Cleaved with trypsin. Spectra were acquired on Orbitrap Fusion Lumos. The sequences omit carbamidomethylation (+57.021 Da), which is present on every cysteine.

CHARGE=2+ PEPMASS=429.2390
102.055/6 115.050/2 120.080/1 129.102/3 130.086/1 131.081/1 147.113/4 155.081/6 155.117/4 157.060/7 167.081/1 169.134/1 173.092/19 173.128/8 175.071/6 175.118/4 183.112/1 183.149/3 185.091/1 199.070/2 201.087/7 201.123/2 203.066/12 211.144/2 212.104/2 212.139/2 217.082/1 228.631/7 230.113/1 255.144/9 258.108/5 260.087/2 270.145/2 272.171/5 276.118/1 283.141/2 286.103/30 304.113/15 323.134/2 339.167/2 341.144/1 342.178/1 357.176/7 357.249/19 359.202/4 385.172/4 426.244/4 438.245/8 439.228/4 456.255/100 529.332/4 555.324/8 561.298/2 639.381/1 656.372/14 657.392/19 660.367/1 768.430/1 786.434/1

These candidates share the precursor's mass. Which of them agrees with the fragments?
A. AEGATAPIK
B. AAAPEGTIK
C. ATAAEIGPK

A = AEGATAPIK.

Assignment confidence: very high, 99%
What each peak is: 102.055: imm E, 129.102: y1-H2O, 130.086: y1-NH3, 147.113: y1, 173.092: a2, 201.087: b2, 230.113: a3, 258.108: b3, 270.145: int TAP, 357.249: y3, 529.332: y5, 639.381: y7-H2O, 657.392: y7, 768.430: y8-H2O, 786.434: y8